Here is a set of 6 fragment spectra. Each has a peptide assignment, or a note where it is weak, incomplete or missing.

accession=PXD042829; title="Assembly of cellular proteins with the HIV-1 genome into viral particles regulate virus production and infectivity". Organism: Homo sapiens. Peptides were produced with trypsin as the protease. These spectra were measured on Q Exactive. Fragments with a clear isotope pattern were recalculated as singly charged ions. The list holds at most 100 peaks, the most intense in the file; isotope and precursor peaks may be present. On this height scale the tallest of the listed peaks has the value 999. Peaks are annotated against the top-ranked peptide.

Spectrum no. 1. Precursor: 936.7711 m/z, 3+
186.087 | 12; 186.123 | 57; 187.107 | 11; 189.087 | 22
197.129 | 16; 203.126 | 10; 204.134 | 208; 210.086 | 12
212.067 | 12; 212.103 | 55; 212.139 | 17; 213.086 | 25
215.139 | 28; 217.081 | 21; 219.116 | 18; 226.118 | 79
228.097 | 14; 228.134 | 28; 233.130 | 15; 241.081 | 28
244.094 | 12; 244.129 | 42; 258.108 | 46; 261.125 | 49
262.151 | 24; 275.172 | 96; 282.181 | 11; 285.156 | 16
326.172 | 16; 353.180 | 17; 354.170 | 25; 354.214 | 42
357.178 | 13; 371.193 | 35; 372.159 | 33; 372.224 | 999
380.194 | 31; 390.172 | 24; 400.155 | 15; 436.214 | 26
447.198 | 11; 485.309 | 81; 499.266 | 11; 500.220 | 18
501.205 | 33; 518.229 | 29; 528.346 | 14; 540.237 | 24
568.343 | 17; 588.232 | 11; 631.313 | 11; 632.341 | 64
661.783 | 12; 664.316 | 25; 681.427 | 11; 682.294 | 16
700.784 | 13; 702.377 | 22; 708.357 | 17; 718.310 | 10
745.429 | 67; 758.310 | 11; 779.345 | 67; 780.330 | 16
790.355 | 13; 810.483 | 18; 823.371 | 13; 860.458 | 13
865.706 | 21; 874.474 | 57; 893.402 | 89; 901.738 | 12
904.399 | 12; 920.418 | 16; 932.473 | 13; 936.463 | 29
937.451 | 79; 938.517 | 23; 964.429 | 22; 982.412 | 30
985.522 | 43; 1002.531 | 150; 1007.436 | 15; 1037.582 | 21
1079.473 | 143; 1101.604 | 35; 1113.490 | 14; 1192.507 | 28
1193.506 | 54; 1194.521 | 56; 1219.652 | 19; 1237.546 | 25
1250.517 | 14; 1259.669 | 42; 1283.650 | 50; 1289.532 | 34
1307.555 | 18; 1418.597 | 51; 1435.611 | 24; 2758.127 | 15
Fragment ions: 204.134 y2 +GK; 275.172 y3 +A; 372.224 y4 +P; 485.309 y5 +I; 632.341 y6 +M[Oxidation]; 745.429 y7 +I; 874.474 y8 +E; 1002.531 y9 +Q; 1101.604 y10 +V; 1259.669 y12 +GT; 212.103 b3 +GGP; 893.402 b9; 447.198 b9²⁺; 1007.436 b10 +N; 1193.506 b12 +AN[Deamidated]; 1250.517 b13 +G; 1307.555 b14 +G; 1435.611 b15 +Q; 718.310 b15²⁺; 186.123 y2-H2O; 187.107 y2-NH3; 354.214 y4-H2O; 568.343 y6-CH4SO; 681.427 y7-CH4SO; 1289.532 b14-H2O; 1418.597 b15-NH3; 186.087 int(GQ); 226.118 int(PAG); 228.134 int(VQ); 244.094 int(AN[Deamidated]G); 258.108 int(QE); 261.125 int(IM[Oxidation]); 282.181 int(IPA); 353.180 int(QEI-H2O); 357.178 int(VQE); 371.193 int(QEI); 372.159 int(EIM[Oxidation]-H2O); 380.194 int(PPGQ); 390.172 int(EIM[Oxidation]); 518.229 int(QEIM[Oxidation]); 664.316 int(PPGQFH); 682.294 int(PGQFHD)
Peptide matches:
  GGPPGQFHDNAN[Deamidated]GGQNGTVQEIM[Oxidation]IPAGK (70%)
  GGPPGQFHDN[Deamidated]ANGGQNGTVQEIM[Oxidation]IPAGK (15%)
The fragments leave the site open.

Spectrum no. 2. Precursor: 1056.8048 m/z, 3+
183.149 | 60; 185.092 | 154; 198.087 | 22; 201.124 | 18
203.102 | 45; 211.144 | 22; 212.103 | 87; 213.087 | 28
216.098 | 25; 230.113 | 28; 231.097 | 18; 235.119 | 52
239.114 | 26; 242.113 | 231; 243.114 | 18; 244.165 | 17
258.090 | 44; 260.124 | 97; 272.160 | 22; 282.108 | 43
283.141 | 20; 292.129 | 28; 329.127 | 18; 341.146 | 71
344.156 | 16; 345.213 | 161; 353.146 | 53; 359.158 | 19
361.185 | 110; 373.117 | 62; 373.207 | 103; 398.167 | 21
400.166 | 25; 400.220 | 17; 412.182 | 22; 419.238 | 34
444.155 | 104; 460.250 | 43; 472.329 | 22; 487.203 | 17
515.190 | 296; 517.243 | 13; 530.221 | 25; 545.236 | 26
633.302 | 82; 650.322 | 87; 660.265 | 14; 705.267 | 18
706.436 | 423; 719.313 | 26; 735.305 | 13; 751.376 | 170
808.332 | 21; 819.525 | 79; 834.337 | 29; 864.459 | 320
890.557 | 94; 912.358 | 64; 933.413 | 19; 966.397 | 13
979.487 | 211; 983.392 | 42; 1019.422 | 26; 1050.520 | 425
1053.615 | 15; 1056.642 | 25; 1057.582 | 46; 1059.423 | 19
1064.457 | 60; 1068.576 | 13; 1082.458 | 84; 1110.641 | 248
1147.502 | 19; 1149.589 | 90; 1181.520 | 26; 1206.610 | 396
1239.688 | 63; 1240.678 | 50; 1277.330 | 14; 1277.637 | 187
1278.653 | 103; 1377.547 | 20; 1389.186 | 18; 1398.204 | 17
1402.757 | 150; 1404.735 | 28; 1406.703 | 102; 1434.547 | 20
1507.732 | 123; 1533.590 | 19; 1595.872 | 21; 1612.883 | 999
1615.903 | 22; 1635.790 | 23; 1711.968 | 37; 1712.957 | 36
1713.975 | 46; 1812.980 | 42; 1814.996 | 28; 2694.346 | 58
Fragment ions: 361.185 y3 +GER; 460.250 y4 +V; 650.322 y5 +W[Trp->Kynurenin]; 751.376 y6 +T; 864.459 y7 +L; 979.487 y8 +D; 1050.520 y9 +A; 1149.589 y10 +V; 1206.610 y11 +G; 1277.637 y12 +A; 1406.703 y13 +E; 1507.732 y14 +T; 1635.790 y15 +Q; 213.087 b2 +DP; 373.117 b3 +C[Carbamidomethyl]; 444.155 b4 +A; 515.190 b5 +A; 912.358 b9; 1059.423 b10 +F; 1377.547 b13 +C[Carbamidomethyl]SA; 1434.547 b14 +G; 1533.590 b15 +V; 344.156 y3-NH3; 633.302 y5-NH3; 517.243 y9-NH3²⁺; 185.092 a2; 198.087 int(SAG-H2O); 203.102 int(TE-CO); 212.103 int(PN); 216.098 int(SAG); 230.113 int(QT); 231.097 int(TE); 258.090 int(PC[Carbamidomethyl]); 283.141 int(APN); 292.129 int(TW[Trp->Kynurenin]); 329.127 int(PC[Carbamidomethyl]A); 341.146 int(PNE); 359.158 int(QTE); 398.167 int(PNEG); 400.166 int(PC[Carbamidomethyl]AA); 412.182 int(APNE); 545.236 int(PNEGF); 705.267 int(PNEGFC[Carbamidomethyl])
Peptide matches:
  DPC[Carbamidomethyl]AAPNEGFC[Carbamidomethyl]SAGVQTEAGVADLTW[Trp->Kynurenin]VGER (90%)

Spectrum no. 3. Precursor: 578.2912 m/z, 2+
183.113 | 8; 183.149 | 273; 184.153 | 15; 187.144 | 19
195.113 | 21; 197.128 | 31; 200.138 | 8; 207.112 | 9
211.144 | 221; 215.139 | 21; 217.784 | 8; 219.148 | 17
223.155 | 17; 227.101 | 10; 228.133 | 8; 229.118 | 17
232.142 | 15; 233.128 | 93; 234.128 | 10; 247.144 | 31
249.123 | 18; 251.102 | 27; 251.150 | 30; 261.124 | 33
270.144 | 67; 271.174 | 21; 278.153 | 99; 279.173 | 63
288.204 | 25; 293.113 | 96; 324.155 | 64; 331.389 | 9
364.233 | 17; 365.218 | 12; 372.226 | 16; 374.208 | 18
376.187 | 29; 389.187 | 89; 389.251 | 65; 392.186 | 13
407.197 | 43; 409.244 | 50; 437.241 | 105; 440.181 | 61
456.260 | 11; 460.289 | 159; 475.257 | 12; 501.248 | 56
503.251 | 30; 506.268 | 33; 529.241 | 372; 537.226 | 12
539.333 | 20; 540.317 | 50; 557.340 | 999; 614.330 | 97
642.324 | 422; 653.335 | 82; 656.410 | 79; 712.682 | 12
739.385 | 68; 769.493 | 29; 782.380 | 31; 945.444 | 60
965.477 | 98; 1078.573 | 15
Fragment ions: 278.153 y2 +MK; 407.197 y3 +E; 506.268 y4 +V; 653.335 y5 +F; 782.380 y6 +E; 945.444 y7 +Y; 211.144 b2 +[Delta:H(2)C(2)]-IA; 374.208 b3 +Y; 503.251 b4 +E; 261.124 y2-NH3; 389.187 y3-H2O; 183.149 a2; 475.257 a4; 376.187 int(EFV); 440.181 int(YEF); 184.153 a2 iso1
Peptide matches:
  [Delta:H(2)C(2)]-IAYEFVEMK (90%)

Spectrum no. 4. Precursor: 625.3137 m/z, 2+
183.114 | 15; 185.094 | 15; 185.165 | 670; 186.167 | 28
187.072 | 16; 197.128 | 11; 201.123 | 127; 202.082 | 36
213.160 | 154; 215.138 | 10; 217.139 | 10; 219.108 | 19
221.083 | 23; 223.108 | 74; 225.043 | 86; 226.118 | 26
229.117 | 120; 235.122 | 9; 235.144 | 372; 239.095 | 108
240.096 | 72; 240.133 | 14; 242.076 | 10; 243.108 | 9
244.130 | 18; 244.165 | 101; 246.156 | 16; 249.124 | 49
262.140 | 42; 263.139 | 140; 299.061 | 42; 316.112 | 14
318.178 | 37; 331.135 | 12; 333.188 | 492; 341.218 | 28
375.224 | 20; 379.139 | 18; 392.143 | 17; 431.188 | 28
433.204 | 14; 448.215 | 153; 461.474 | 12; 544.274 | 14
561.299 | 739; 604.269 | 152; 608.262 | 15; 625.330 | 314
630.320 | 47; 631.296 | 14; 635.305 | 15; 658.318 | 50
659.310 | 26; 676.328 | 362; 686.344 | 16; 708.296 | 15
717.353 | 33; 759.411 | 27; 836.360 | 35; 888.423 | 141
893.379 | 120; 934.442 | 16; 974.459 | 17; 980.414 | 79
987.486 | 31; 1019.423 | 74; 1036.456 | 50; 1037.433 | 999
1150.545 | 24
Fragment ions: 318.178 y3 +GNK; 433.204 y4 +N[Deamidated]; 604.269 y6 +GN; 717.353 y7 +L; 888.423 y9 +GN; 987.486 y10 +V; 1150.545 y11 +Y; 263.139 b2 +VY; 244.130 y2-NH3; 235.144 a2
Peptide matches:
  VYVGNLGNN[Deamidated]GNK (30%)

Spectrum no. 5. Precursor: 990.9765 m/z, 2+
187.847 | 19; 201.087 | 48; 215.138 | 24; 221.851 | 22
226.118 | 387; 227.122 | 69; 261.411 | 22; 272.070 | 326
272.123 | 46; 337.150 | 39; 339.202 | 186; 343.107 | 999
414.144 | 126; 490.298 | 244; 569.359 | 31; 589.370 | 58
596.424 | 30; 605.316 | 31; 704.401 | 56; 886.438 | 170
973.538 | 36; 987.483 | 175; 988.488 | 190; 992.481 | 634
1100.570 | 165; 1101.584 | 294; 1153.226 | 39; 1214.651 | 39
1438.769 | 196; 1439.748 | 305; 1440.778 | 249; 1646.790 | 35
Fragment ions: 490.298 y4; 886.438 y8; 987.483 y9 +T; 1100.570 y10 +I; 1438.769 y13 +PQI; 272.070 b2 +C[Carbamidomethyl]Q[Ammonia-loss]; 343.107 b3 +A; 414.144 b4 +A; 201.087 int(AE); 215.138 int(IT); 226.118 int(PQ); 272.123 int(AAE); 339.202 int(PQI); 227.122 int(PQ) iso1; 988.488 y9 iso1
Peptide matches:
  C[Carbamidomethyl]Q[Ammonia-loss]AAEPQIITGSHDTTIR (75%)

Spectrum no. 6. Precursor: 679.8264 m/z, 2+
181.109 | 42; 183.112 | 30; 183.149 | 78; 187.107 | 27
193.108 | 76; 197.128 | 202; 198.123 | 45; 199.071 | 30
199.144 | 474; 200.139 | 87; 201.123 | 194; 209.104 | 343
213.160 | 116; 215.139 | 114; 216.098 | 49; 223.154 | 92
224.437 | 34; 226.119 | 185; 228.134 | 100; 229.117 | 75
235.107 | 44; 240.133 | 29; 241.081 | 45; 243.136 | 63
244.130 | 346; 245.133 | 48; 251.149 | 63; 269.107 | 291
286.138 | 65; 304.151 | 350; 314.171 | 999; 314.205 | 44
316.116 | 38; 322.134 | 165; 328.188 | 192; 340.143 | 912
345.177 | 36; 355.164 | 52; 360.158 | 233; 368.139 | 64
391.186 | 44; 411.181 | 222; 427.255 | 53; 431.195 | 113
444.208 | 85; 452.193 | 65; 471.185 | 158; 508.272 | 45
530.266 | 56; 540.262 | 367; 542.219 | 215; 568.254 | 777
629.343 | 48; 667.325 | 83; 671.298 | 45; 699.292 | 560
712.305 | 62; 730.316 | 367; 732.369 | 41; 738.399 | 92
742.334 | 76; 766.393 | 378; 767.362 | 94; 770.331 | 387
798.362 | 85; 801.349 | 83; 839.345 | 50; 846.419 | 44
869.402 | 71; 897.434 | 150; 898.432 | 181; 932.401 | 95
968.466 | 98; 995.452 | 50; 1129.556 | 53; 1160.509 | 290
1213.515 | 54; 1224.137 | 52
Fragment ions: 304.151 y2 +K[Formyl]E; 391.186 y3 +S; 730.316 y6 +HMA; 801.349 y7 +A; 932.401 y8 +M; 1160.509 y10 +DL; 199.144 b2 +VV; 314.171 b3 +D; 427.255 b4 +L; 629.343 b6 +MA; 766.393 b7 +H; 897.434 b8 +M; 968.466 b9 +A; 286.138 y2-H2O; 444.208 y4-H2O; 712.305 y6-H2O; 738.399 a7; 328.188 int(VDL); 340.143 int(MAH); 360.158 int(DLM); 411.181 int(AHMA); 431.195 int(DLMA); 471.185 int(MAHM)
Peptide matches:
  VVDLMAHMASK[Formyl]E (90%)